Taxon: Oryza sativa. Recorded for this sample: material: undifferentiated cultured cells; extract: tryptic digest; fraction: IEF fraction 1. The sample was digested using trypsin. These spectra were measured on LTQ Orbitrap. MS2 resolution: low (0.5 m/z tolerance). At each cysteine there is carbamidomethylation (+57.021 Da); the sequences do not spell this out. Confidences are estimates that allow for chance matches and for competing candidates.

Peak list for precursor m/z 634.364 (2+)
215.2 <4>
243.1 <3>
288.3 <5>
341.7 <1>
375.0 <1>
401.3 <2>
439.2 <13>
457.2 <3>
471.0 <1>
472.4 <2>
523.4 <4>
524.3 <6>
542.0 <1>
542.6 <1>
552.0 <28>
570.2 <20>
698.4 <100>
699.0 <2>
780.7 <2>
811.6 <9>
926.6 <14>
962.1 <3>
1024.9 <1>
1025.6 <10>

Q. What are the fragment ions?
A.
| m/z | ion |
|---|---|
| 288.3 | y2 +LR |
| 401.3 | y3 +I |
| 698.4 | y6 +PEA |
| 811.6 | y7 +I |
| 926.6 | y8 +D |
| 1025.6 | y9 +V |
| 243.1 | b2 +EI |
| 457.2 | b4 +VD |
| 570.2 | b5 +I |
| 439.2 | b4-H2O |
| 215.2 | a2 |

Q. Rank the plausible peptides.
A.
  EIVDIPEAILR | near certain

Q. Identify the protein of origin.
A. Eukaryotic translation initiation factor isoform 4G-1 (Os04g0499300, Q84PB3), residues 74 to 84 (shared; other genes: 1).